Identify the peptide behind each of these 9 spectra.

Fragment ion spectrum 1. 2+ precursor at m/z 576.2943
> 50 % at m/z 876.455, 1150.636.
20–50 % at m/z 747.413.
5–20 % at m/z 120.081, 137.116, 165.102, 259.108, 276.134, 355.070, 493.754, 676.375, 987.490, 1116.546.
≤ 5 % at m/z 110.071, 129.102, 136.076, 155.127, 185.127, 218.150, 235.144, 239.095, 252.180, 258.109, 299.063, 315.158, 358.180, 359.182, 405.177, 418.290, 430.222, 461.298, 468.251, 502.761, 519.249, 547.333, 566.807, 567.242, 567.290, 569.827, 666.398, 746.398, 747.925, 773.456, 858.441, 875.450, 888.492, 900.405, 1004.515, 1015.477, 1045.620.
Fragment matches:
- 155.127: y_1
- 252.180: y_2
- 418.290: y_3
- 547.333: y_4
- 676.375: y_5
- 747.413: y_6
- 876.455: y_7
- 1004.515: y_8
- 502.761: y_8 2+
- 276.134: b_2
- 405.177: b_3
- 900.405: b_7
- 137.116: y_1-H2O
- 858.441: y_7-H2O
- 430.222: y_7-NH3 2+
- 987.490: y_8-NH3
- 493.754: y_8-H2O 2+
- 259.108: b_2-NH3
- 567.290: precursor-H2O 2+
- 258.109: internal-QE
- 120.081: imm(F)
Candidates, best first:
1. FQEAEER[Label:13C(6)15N(4)]PK[Label:13C(6)15N(2)] 0.99
Modifications: a heavy SILAC label on R7 and a heavy SILAC label on K9 | Chemical formula: C37[13C]12H76N8[15N]6O17 | Precursor mass error: +0.3 ppm | Explained intensity: 51% | Source protein: Heat shock protein 105 kDa (HSPH1, Q92598) | Taxon: Homo sapiens

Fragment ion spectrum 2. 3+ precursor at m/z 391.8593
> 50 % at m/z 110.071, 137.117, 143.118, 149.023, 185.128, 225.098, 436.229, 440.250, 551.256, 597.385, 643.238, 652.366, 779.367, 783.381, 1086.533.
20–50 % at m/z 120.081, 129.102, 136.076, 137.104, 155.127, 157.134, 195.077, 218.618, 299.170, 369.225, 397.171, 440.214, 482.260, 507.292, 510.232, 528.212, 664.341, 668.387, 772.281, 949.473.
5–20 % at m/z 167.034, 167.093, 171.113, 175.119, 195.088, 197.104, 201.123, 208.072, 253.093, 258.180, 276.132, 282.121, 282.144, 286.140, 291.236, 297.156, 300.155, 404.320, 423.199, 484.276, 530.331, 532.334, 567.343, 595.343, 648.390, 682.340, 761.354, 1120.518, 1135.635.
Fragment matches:
- 185.128: y_1
- 299.170: y_2
- 436.229: y_3
- 218.618: y_3 2+
- 551.256: y_4
- 276.132: y_4 2+
- 664.341: y_5
- 779.367: y_6
- 949.473: y_8
- 1086.533: y_9
- 225.098: b_2
- 282.121: b_3
- 510.232: b_5
- 282.144: y_2-NH3
- 761.354: y_6-H2O
- 197.104: a_2
- 286.140: internal-GID
- 423.199: internal-HGID
- 110.071: imm(H)
Candidates, best first:
1. SHGIDLDHNR[Label:13C(6)15N(4)] 0.99
Modifications: a heavy SILAC label on R10 | Chemical formula: C41[13C]6H74N14[15N]4O17 | Precursor mass error: -0.1 ppm | Explained intensity: 35% | Source protein: Structural maintenance of chromosomes protein 4 (SMC4, Q9NTJ3) | Taxon: Homo sapiens

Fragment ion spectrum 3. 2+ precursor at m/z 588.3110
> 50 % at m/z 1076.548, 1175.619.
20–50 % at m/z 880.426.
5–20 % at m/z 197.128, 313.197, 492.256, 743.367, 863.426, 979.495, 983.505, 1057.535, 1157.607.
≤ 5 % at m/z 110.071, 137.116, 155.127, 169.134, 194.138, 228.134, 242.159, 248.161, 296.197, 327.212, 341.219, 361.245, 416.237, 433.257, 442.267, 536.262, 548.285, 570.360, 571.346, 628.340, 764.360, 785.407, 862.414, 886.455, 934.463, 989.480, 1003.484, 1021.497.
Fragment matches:
- 155.127: y_1
- 242.159: y_2
- 313.197: y_3
- 628.340: y_6
- 743.367: y_7
- 880.426: y_8
- 979.495: y_9
- 1076.548: y_10
- 197.128: b_2
- 296.197: b_3
- 433.257: b_4
- 548.285: b_5
- 863.426: b_8
- 934.463: b_9
- 1021.497: b_10
- 137.116: y_1-H2O
- 862.414: y_8-H2O
- 1003.484: b_10-H2O
- 169.134: a_2
- 1175.619: precursor
- 110.071: imm(H)
Candidates, best first:
1. VPVHDVTDASK[Label:13C(6)15N(2)] 0.99
Modifications: a heavy SILAC label on K11 | Chemical formula: C44[13C]6H82N12[15N]2O18 | Precursor mass error: +0.1 ppm | Explained intensity: 81% | Source protein: Filamin-A (FLNA, P21333) | Taxon: Homo sapiens

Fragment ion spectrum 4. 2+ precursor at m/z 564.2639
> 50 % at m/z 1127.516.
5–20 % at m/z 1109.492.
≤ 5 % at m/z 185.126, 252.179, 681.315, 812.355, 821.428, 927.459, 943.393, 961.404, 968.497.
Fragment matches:
- 185.126: y_1
- 961.404: y_7
- 681.315: b_5
- 812.355: b_6
- 943.393: b_7
- 1127.516: precursor
Candidates, best first:
1. R[Label:13C(6)15N(4)]QQEEMMR[Label:13C(6)15N(4)] 0.90
Modifications: a heavy SILAC label on R1 and a heavy SILAC label on R8 | Chemical formula: C30[13C]12H74N8[15N]8O15S2 | Precursor mass error: +0.5 ppm | Explained intensity: 87% | Source protein: Non-POU domain-containing octamer-binding protein (NONO, Q15233) | Taxon: Homo sapiens

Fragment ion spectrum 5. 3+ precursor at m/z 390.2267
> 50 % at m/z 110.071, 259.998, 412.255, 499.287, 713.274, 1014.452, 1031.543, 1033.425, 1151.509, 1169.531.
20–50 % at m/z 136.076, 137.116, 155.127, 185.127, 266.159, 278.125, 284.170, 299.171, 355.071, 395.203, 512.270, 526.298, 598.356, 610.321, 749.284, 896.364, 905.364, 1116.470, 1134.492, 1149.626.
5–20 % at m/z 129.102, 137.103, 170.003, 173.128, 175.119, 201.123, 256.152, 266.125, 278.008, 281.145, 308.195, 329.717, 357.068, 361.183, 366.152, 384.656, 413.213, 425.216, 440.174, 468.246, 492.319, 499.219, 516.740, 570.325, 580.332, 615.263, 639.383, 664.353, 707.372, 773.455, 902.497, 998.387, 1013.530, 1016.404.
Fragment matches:
- 155.127: y_1
- 284.170: y_2
- 413.213: y_3
- 526.298: y_4
- 639.383: y_5
- 299.171: y_7 3+
- 137.116: y_1-H2O
- 266.159: y_2-H2O
- 395.203: y_3-H2O
- 110.071: imm(H)
Candidates, best first:
1. K[Label:13C(6)15N(2)]HQQLLEEK[Label:13C(6)15N(2)] 0.85
Modifications: a heavy SILAC label on K1 and a heavy SILAC label on K9 | Chemical formula: C38[13C]12H85N11[15N]4O16 | Precursor mass error: +0.0 ppm | Explained intensity: 19% | Source protein: Myosin-10 (MYH10, P35580) | Taxon: Homo sapiens

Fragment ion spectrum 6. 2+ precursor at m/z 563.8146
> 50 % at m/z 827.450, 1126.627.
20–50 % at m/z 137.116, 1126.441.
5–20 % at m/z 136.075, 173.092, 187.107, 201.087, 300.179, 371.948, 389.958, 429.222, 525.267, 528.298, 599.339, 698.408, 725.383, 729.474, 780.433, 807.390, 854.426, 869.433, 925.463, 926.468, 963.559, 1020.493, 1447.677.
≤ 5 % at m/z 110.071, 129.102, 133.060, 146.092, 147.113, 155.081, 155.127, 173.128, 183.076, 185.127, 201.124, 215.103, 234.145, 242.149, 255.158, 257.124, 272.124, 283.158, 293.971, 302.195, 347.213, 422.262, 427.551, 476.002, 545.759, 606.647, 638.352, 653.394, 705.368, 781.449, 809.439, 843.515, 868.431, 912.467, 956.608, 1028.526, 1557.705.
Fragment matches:
- 185.127: y_1
- 698.408: y_6
- 827.450: y_7
- 963.559: y_8
- 300.179: b_2
- 429.222: b_3
- 809.439: y_7-H2O
- 1126.627: precursor
- 136.075: imm(Y)
Candidates, best first:
1. YK[Label:13C(6)15N(2)]EVAELTR[Label:13C(6)15N(4)] 0.99
Modifications: a heavy SILAC label on K2 and a heavy SILAC label on R9 | Chemical formula: C37[13C]12H81N7[15N]6O16 | Precursor mass error: -0.2 ppm | Explained intensity: 39% | Source protein: Spectrin beta chain, non-erythrocytic 1 (SPTBN1, Q01082) | Taxon: Homo sapiens

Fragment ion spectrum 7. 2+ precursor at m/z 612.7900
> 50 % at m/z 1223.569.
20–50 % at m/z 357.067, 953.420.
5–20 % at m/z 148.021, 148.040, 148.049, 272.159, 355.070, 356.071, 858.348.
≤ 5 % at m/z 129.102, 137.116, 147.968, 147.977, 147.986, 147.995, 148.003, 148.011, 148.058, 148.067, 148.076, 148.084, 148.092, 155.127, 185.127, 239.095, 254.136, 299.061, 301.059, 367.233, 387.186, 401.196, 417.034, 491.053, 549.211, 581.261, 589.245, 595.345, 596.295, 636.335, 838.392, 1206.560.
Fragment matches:
- 185.127: y_1
- 272.159: y_2
- 387.186: y_3
- 589.245: y_5
- 858.348: y_8
- 367.233: b_3
- 636.335: b_6
- 838.392: b_8
- 953.420: b_9
Candidates, best first:
1. ISR[Label:13C(6)15N(4)]PGDSDDSR[Label:13C(6)15N(4)] 0.99
Modifications: a heavy SILAC label on R3 and a heavy SILAC label on R11 | Chemical formula: C34[13C]12H77N9[15N]8O21 | Precursor mass error: +0.7 ppm | Explained intensity: 22% | Source protein: Heterogeneous nuclear ribonucleoprotein L (HNRNPL, P14866) | Taxon: Homo sapiens

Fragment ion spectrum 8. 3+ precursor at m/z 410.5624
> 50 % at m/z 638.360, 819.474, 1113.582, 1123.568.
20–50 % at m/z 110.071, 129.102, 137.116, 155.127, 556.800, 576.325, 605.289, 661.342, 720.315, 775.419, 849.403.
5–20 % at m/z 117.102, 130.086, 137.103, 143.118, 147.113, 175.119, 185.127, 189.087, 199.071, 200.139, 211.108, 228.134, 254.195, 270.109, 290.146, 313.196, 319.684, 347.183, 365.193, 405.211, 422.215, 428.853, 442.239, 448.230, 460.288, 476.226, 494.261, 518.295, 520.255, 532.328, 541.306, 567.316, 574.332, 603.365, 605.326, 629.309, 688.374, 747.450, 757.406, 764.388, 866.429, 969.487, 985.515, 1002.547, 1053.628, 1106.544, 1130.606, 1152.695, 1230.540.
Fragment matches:
- 155.127: y_1
- 313.196: y_3
- 442.239: y_4
- 541.306: y_5
- 638.360: y_6
- 319.684: y_6 2+
- 775.419: y_7
- 1002.547: y_9
- 1130.606: y_10
- 228.134: b_2
- 137.116: y_1-H2O
- 757.406: y_7-H2O
- 985.515: y_9-NH3
- 1113.582: y_10-NH3
- 556.800: y_10-H2O 2+
- 211.108: b_2-NH3
- 200.139: a_2
- 365.193: internal-NIH
- 110.071: imm(H)
Candidates, best first:
1. VQNIHPVESAK[Label:13C(6)15N(2)] 0.99
Modifications: a heavy SILAC label on K11 | Chemical formula: C47[13C]6H88N14[15N]2O17 | Precursor mass error: -0.1 ppm | Explained intensity: 37% | Source protein: Nucleobindin-2 (NUCB2, P80303) | Taxon: Homo sapiens

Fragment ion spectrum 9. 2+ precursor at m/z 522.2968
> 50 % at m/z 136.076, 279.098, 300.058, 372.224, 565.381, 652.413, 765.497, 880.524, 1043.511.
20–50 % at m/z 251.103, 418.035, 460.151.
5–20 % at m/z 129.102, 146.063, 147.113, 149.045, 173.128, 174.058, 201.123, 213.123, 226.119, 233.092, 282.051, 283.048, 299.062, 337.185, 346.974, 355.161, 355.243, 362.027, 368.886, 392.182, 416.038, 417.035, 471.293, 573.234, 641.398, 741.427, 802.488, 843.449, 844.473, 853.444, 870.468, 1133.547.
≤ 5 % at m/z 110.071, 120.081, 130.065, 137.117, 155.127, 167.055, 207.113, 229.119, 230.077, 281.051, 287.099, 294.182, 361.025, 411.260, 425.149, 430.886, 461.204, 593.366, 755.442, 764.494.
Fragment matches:
- 155.127: y_1
- 355.243: y_3
- 565.381: y_5
- 652.413: y_6
- 765.497: y_7
- 880.524: y_8
- 279.098: b_2
- 392.182: b_3
- 137.117: y_1-H2O
- 461.204: b_4-H2O
- 251.103: a_2
- 173.128: internal-LS-CO
- 201.123: internal-LS
- 229.119: internal-DL
- 411.260: internal-LSPI
- 136.076: imm(Y)
Candidates, best first:
1. YDLSPITVK[Label:13C(6)15N(2)] 0.99
Modifications: a heavy SILAC label on K9 | Chemical formula: C42[13C]6H78N8[15N]2O15 | Precursor mass error: +0.0 ppm | Explained intensity: 45% | Source protein: Endoplasmic reticulum-Golgi intermediate compartment protein 1 (ERGIC1, Q969X5) | Taxon: Homo sapiens

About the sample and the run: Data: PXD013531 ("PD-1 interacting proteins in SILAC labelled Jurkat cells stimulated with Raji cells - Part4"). Origin (species): Homo sapiens. The study identifies proteins that interact with PD-1 in Jurkat T cells expressing Twin-Strep-tagged PD-1 after contact with SILAC heavy-labelled Raji B cells, expressing or lacking PD-L1, that present the superantigen SEE. Cells were analysed before stimulation and after 2 min of stimulation, in three independent replicates. The sample: strain: Jurkat T cells with heavy-labelled Raji B cells; material: PD-1-OST affinity-purified complexes from cell lysate; extract: Strep-Tactin affinity purification. Digestion: trypsin. Instrument for these spectra: Orbitrap Fusion Lumos. The peak lists were processed by MaxQuant, which moves fragments of known charge to their 1+ m/z.